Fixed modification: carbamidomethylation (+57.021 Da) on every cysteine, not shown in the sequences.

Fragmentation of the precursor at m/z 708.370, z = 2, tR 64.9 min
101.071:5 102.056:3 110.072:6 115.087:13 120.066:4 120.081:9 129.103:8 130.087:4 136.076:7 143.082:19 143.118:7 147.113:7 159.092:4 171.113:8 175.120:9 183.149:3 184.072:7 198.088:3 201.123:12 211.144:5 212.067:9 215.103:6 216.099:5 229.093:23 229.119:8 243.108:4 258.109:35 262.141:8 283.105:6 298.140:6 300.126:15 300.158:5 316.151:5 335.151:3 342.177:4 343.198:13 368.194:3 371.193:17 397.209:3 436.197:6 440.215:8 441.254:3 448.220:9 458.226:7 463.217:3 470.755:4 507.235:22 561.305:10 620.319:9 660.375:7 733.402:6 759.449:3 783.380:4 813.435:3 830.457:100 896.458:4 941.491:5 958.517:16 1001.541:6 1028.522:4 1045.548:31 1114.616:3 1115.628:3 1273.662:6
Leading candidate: [Carbamyl]-VDLSQPLIATCR, probability 0.99
Modifications: carbamylation on the N-terminus | Elemental formula: C59H102N18O20S | Matched intensity: 64% | Cleavages seen: 11 of 11 | From protein: Thiosulfate sulfurtransferase (TST, Q16762) | Residues: 238-249 | Species: Homo sapiens
Peak annotations:
immonium Q: 101.071
a_1: 115.087
b_1: 143.082
y_1: 175.120
internal PL-CO: 183.149
internal SQ-H2O: 198.088
internal LS: 201.123
internal PL: 211.144
internal SQ: 216.099
internal DL: 229.119
b_2: 258.109
internal DLS-H2O: 298.140
internal DLS: 316.151
y_2: 335.151
a_3: 343.198
b_3: 371.193
y_3: 436.197
b_4-H2O: 440.215
b_4: 458.226
y_8-H2O^2: 470.755
y_4: 507.235
y_5: 620.319
y_6: 733.402
y_7-NH3: 813.435
y_7: 830.457
y_8-NH3: 941.491
y_8: 958.517
y_9-NH3: 1028.522
y_9: 1045.548
y_11: 1273.662

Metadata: The biological material was derived from Homo sapiens. Recorded for this sample: material: liver tissue; method: LC-MS/MS, Q Exactive HF. Proteolysis: trypsin. Fragmentation: HCD.